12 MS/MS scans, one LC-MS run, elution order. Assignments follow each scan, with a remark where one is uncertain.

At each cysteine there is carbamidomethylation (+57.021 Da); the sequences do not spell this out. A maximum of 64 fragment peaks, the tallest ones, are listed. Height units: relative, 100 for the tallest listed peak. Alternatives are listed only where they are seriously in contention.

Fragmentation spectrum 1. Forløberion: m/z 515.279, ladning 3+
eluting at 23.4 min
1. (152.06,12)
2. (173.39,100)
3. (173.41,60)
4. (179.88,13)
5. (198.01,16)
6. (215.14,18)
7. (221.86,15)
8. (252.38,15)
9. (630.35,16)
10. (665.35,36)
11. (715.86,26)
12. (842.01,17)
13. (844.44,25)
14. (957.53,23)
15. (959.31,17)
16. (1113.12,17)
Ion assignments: 665.35 [y12++] | 715.86 [y13++] | 844.44 [y7+] | 957.53 [y8+] | 215.14 [b2+] | 630.35 [y5+]
Peptide matches:
1. LTTEAAIVDKPEEK (90%)
Calculated monoisotopic mass: 1542.8141 Da
Specificity: one end was not made by the enzyme

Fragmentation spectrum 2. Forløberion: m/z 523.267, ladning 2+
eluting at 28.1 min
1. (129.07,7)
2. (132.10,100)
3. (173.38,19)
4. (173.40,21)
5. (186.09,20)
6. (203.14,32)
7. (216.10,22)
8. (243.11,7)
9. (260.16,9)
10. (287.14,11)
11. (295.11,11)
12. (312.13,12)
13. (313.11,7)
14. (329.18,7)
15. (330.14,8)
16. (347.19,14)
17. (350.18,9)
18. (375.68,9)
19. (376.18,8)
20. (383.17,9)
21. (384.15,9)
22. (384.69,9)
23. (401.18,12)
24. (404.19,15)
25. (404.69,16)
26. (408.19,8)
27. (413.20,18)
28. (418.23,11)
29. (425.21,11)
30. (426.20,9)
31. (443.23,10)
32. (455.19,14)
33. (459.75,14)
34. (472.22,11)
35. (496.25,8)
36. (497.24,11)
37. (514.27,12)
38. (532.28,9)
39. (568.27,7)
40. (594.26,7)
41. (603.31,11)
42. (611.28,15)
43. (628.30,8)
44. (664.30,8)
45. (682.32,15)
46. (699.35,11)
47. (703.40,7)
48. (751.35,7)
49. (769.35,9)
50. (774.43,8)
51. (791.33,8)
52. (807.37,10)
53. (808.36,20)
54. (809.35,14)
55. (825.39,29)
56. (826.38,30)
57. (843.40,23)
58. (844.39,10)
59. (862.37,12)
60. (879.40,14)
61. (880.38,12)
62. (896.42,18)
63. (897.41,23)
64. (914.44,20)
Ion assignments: 132.10 [y1+] | 203.14 [y2+] | 826.38 [b10-NH3+] | 825.39 [b10-H2O+] | 897.41 [b11-NH3+] | 843.40 [b10+] | 216.10 [int ASG] | 186.09 [b2+] | 914.44 [b11+] | 896.42 [b11-H2O+] | 611.28 [b7-NH3+] | 682.32 [b8-NH3+] | 347.19 [y4+] | 312.13 [b4-H2O+] | 514.27 [b6+] | 418.23 [y5+] | 425.21 [b5-H2O+] | 603.31 [y7+] | 699.35 [b8+] | 497.24 [b6-NH3+] | 287.14 [int ASGA] | 443.23 [b5+] | 426.20 [b5-NH3+] | 260.16 [y3+] | 769.35 [b9-NH3+] | 532.28 [y6+] | 330.14 [b4+] | 628.30 [b7+] | 496.25 [b6-H2O+] | 243.11 [b3+] | 313.11 [b4-NH3+] | 129.07 [int GA] | 329.18 [y4-H2O+]
Peptide matches:
1. ANGSIANASGAL (99%)
Calculated monoisotopic mass: 1044.5200 Da
Specificity: one end was not made by the enzyme

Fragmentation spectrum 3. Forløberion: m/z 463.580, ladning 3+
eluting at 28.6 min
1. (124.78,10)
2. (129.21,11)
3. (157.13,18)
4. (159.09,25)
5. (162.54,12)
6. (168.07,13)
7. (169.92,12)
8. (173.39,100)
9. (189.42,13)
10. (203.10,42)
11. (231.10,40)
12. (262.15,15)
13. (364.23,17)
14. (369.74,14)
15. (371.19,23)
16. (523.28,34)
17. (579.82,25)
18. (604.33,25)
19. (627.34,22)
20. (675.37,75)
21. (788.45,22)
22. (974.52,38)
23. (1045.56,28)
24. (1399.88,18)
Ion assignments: 675.37 [y6+] | 203.10 [a2+] | 231.10 [b2+] | 974.52 [y9+] | 523.28 [y10++] | 1045.56 [y10+] | 579.82 [y11++] | 604.33 [y5+] | 371.19 [int IADA] | 788.45 [y7+]
Peptide matches:
1. TEIADAIAEQ[Deamidated]AKK (95%)
Calculated monoisotopic mass: 1387.7195 Da

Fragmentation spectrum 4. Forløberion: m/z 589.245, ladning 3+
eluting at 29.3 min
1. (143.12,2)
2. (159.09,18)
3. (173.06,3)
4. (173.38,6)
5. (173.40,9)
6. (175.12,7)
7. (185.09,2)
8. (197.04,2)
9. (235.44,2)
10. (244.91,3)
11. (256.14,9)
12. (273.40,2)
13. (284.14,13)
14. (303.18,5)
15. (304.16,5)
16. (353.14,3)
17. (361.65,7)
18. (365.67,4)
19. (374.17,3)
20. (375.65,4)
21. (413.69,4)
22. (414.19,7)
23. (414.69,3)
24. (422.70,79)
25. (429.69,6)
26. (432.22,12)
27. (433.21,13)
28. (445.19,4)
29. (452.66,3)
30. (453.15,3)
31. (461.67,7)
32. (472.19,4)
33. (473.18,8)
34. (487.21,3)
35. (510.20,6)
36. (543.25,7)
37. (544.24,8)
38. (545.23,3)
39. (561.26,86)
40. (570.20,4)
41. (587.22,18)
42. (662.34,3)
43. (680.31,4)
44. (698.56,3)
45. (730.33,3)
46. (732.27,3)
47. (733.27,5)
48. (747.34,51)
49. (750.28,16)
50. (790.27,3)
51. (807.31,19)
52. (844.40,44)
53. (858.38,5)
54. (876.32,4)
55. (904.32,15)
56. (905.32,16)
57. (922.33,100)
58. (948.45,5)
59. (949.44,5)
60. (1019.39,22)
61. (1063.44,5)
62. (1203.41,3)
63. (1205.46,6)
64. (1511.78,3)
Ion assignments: 922.33 [b8+] | 561.26 [y4+] | 422.70 [y6++] | 747.34 [y5+] | 844.40 [y6+] | 1019.39 [b9+] | 807.31 [b7+] | 587.22 [b5+] | 159.09 [immonium W] | 905.32 [b8-NH3+] | 750.28 [b6+] | 904.32 [b8-H2O+] | 433.21 [y3+] | 284.14 [int PW] | 256.14 [int PW-CO] | 473.18 [b4+] | 461.67 [b8++] | 543.25 [y4-H2O+] | 414.19 [y6-NH3++] | 175.12 [y1+] | 510.20 [b9++] | 1205.46 [b10+] | 304.16 [y2+] | 733.27 [b6-NH3+] | 570.20 [b5-NH3+] | 413.69 [y6-H2O++] | 472.19 [int GYHN] | 375.65 [b6++] | 445.19 [a4+] | 732.27 [b6-H2O+] | 374.17 [y5++] | 453.15 [b8-NH3++] | 173.06 [b2+] | 452.66 [b8-H2O++]
Peptide matches:
1. N[Deamidated]GYHNYGDPWQEQ[Deamidated]R (95%)
2. N[Deamidated]GYHNYGDPWQ[Deamidated]EQR (5%)
Calculated monoisotopic mass: 1764.7128 Da

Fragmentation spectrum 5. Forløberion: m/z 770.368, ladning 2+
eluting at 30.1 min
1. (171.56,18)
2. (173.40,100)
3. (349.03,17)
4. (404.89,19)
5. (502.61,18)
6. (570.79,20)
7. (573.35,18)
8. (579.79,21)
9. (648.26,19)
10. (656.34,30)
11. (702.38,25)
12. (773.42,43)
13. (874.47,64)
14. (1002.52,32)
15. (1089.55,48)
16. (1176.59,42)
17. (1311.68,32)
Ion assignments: 874.47 [y8+] | 1089.55 [y10+] | 773.42 [y7+] | 1176.59 [y11+] | 1002.52 [y9+] | 702.38 [y6+] | 579.79 [y11-H2O++] | 648.26 [b6-H2O+]
Peptide matches:
1. ESFSSQTAEVDALR (90%)
Calculated monoisotopic mass: 1538.7213 Da
Specificity: one end was not made by the enzyme

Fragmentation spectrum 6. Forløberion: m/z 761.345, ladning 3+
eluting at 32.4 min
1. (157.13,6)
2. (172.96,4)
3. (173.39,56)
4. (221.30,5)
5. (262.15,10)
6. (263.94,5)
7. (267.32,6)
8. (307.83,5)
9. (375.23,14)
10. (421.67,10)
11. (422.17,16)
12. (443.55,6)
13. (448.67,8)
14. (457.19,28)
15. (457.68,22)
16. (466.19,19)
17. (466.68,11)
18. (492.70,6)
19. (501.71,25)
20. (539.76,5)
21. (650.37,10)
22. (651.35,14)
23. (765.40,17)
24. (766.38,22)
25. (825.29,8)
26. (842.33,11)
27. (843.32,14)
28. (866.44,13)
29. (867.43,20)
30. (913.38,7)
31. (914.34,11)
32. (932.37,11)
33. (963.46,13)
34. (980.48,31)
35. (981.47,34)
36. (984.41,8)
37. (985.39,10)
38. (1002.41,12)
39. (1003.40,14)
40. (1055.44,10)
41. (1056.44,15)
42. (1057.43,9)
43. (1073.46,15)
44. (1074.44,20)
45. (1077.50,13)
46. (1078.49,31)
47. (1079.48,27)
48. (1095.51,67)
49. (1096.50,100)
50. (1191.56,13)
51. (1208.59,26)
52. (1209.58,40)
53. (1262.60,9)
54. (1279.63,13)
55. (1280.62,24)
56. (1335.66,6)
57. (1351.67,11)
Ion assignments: 1096.50 [y9+] | 1209.58 [y10+] | 981.47 [y8+] | 1078.49 [y9-H2O+] | 1079.48 [y9-NH3+] | 1280.62 [y11+] | 766.38 [y6+] | 867.43 [y7+] | 1056.44 [b11-NH3+] | 1073.46 [b11+] | 651.35 [y5+] | 375.23 [y3+] | 843.32 [b8-NH3+] | 963.46 [y8-H2O+] | 1077.50 [y20++] | 1191.56 [y10-H2O+] | 1002.41 [b10+] | 914.34 [b9-NH3+] | 842.33 [b8-H2O+] | 1351.67 [y12+] | 985.39 [b10-NH3+] | 1055.44 [b11-H2O+] | 262.15 [y2+] | 1262.60 [y11-H2O+] | 984.41 [b10-H2O+] | 913.38 [b9-H2O+]
Peptide matches:
1. QNSDEQGTAAAIDNTDFQ[Deamidated]LSR (75%)
2. QNSDEQGTAAAIDN[Deamidated]TDFQLSR (15%)

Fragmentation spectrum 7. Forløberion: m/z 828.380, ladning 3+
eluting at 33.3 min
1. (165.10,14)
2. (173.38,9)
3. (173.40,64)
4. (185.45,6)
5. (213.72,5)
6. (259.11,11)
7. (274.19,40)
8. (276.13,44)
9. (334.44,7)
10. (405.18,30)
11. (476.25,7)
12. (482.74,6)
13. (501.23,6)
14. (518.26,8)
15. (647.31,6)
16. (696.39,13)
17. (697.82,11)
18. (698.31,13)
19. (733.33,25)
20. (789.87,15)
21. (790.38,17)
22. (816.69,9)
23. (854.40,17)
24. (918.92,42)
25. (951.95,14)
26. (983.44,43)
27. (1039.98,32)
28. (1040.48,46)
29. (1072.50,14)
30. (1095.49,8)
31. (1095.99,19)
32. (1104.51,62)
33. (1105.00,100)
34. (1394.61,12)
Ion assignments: 1105.00 [y20++ iso1] | 1104.51 [y20++] | 1040.48 [y19++ iso1] | 276.13 [b2+] | 983.44 [y18++] | 918.92 [y17++] | 274.19 [y2+] | 1039.98 [y19++] | 405.18 [b3+] | 733.33 [y14++] | 1095.99 [y20-NH3++] | 790.38 [y15++ iso1] | 854.40 [y16++] | 789.87 [y15++] | 1072.50 [b9-NH3+] | 698.31 [y13++ iso1] | 1394.61 [y13+] | 259.11 [b2-NH3+] | 697.82 [y13++] | 1095.49 [y20-H2O++] | 518.26 [b4+] | 476.25 [y4+] | 501.23 [b4-NH3+] | 647.31 [b5+]
Peptide matches:
1. FQELEEQ[Deamidated]LAAM[Oxidation]EAEGAKDSDVR (90%)
Calculated monoisotopic mass: 2482.1170 Da

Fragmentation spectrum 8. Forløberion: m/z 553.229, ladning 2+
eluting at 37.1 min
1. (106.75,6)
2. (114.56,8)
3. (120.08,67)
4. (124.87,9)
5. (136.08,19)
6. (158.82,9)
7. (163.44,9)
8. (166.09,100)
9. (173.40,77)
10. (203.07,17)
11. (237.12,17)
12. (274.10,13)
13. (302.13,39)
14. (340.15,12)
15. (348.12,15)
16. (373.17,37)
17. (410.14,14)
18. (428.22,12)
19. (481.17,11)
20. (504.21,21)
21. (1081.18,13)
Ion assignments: 166.09 [y1+] | 120.08 [immonium F] | 302.13 [b3+] | 373.17 [b4+] | 504.21 [b5+] | 136.08 [immonium Y] | 203.07 [b2+] | 237.12 [y2+] | 410.14 [int MYD] | 274.10 [int DSA] | 481.17 [int AMYD]
Peptide matches:
1. SDVAMYDSAF (99%)
Calculated monoisotopic mass: 1104.4434 Da
Specificity: one end was not made by the enzyme

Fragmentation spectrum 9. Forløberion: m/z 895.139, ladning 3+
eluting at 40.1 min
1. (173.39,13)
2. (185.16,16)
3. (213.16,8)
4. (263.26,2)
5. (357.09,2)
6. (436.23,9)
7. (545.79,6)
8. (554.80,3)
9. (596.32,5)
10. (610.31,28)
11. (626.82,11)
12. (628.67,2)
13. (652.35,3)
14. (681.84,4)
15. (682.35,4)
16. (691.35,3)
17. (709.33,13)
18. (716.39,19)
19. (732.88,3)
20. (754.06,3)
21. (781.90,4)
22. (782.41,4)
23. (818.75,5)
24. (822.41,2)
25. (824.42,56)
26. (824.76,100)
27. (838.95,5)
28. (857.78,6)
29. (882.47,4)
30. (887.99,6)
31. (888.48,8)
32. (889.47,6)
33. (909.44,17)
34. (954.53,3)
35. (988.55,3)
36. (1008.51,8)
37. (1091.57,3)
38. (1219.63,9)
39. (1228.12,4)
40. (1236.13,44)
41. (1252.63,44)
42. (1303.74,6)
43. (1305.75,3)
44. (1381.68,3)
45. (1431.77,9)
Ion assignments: 824.76 [y22+++ iso1] | 824.42 [y22+++] | 1252.63 [y12+] | 1236.13 [y22++] | 716.39 [b12++] | 909.44 [y9+] | 185.16 [a2+] | 709.33 [y7+] | 626.82 [y12++] | 436.23 [y4+] | 1431.77 [b12+] | 888.48 [b15++ iso1] | 1008.51 [y10+] | 213.16 [b2+] | 889.47 [parent-NH3+++] | 887.99 [b15++] | 1381.68 [y13+] | 822.41 [y8+]
Peptide matches:
1. LVPDQIRPFVHQ[Deamidated]PFVSLGTDGFGR (70%)
2. LVPDQ[Deamidated]IRPFVHQPFVSLGTDGFGR (15%)
3. something unlisted (15%)

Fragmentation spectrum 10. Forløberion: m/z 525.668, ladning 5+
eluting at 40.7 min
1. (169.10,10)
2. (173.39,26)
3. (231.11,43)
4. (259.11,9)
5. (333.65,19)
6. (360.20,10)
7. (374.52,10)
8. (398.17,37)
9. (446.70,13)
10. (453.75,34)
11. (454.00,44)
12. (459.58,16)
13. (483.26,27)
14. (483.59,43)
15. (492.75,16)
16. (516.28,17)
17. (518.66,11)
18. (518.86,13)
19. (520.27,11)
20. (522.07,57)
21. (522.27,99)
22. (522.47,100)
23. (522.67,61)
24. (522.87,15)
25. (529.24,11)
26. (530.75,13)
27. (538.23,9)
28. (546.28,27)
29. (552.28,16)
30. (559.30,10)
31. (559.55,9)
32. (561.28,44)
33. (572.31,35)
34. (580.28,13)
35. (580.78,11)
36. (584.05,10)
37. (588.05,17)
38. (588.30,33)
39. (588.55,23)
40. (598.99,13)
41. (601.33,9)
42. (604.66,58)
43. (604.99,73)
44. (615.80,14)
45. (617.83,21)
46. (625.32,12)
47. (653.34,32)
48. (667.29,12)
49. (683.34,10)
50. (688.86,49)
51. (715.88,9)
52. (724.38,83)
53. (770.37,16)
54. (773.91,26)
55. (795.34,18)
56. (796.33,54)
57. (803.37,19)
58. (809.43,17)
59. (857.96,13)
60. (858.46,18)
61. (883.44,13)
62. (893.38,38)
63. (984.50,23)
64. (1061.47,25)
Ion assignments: 522.47 [parent-NH3^5 iso1] | 522.27 [parent-NH3^5] | 724.38 [y13++] | 604.99 [y17+++ iso1] | 522.67 [parent-NH3^5 iso2] | 604.66 [y17+++] | 522.07 [parent-H2O^5] | 796.33 [b7-NH3+] | 688.86 [y12++] | 561.28 [y9++] | 483.59 [y13+++ iso1] | 893.38 [b8-NH3+] | 398.17 [b7-H2O++] | 572.31 [y16+++] | 653.34 [y11++] | 546.28 [y4+] | 483.26 [y13+++] | 773.91 [y14++] | 1061.47 [b10-NH3+] | 984.50 [y8+] | 617.83 [y10++] | 333.65 [b6-H2O++] | 858.46 [y16++ iso1] | 795.34 [b7-H2O+] | 809.43 [y15++] | 516.28 [y14+++] | 770.37 [y6+] | 552.28 [y9-H2O++] | 459.58 [y12+++] | 492.75 [y8++] | 522.87 [parent-NH3^5 iso3] | 615.80 [b12-H2O++] | 883.44 [y7+] | 530.75 [b10-H2O++] | 580.28 [b11-H2O++] | 857.96 [y16++] | 446.70 [b8-H2O++] | 667.29 [b6-NH3+] | 580.78 [b11-NH3++] | 529.24 [b5-H2O+] | 374.52 [y9+++] | 683.34 [y5+] | 360.20 [y3+] | 169.10 [int PA] | 259.11 [b2-NH3+]
Peptide matches:
1. QFN[Deamidated]GVHEPPAVAAALHTLSHWNAR (95%)
Calculated monoisotopic mass: 2623.3044 Da

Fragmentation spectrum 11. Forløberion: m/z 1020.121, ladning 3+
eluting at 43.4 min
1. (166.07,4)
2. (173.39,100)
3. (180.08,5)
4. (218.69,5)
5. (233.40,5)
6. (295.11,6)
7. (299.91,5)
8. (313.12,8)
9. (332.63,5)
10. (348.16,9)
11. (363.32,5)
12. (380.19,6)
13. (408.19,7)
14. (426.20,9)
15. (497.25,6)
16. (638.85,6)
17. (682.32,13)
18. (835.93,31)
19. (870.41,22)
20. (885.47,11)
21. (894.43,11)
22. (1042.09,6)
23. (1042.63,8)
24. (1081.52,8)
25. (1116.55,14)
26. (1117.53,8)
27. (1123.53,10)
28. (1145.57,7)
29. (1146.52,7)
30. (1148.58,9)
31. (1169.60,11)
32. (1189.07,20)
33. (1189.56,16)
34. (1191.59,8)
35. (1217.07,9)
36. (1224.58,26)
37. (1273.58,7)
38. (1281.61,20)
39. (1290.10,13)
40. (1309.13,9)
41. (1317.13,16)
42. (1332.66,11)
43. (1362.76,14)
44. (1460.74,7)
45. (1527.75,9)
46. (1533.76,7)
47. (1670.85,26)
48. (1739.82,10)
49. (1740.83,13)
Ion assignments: 835.93 [y13++] | 1224.58 [y20++] | 1670.85 [y13+] | 1290.10 [y21++] | 1332.66 [y10+] | 885.47 [y14++] | 1169.60 [y9+] | 348.16 [b3+] | 1460.74 [y11+]
Peptide matches:
1. FAEMMGCAM[Oxidation]NEVPLQYGEVSHWIWR picked at isotope +1 (85%)
2. something unlisted (15%)
Calculated monoisotopic mass: 3056.3442 Da

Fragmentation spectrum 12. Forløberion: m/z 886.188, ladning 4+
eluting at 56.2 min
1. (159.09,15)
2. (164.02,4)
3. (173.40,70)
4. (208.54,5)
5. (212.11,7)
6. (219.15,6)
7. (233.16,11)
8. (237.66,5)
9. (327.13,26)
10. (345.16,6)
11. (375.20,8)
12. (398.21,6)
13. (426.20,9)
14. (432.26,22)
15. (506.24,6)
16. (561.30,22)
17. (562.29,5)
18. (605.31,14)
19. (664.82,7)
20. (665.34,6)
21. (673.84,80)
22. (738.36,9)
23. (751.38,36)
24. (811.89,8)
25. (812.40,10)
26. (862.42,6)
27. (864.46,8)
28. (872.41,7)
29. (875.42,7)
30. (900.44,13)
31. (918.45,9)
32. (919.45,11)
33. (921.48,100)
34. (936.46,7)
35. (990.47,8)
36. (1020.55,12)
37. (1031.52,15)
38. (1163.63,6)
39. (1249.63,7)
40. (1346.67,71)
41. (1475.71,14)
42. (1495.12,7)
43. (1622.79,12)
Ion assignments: 921.48 [y8+] | 673.84 [y12++] | 1346.67 [y12+] | 751.38 [y6+] | 327.13 [int PND] | 432.26 [y4+] | 561.30 [y5+] | 1031.52 [b9-H2O+] | 159.09 [immonium W] | 1475.71 [y13+] | 605.31 [b5+] | 1020.55 [y9+] | 1622.79 [y14+] | 233.16 [a2+] | 812.40 [y14++ iso1] | 738.36 [y13++] | 918.45 [b8-H2O+] | 426.20 [int PNDV] | 811.89 [y14++] | 864.46 [y7+] | 375.20 [b3+] | 1249.63 [y11+] | 212.11 [int PN] | 936.46 [b8+] | 506.24 [b4+] | 345.16 [int NMV]
Peptide matches:
1. LFNMVETTILDGTQWAVFEPNDVGLW[Trp->Kynurenin]EGVTR (40%)
2. something unlisted (60%)

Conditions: Organism of origin: Ferrimicrobium acidiphilum DSM 19497. Recorded for this sample: run type: fraction series; strain: DSM 19497; material: cells; fraction: basic reverse phase fraction 04. Protein cleavage by trypsin. Fragmentation was carried out by HCD, with Orbitrap Fusion as the instrument.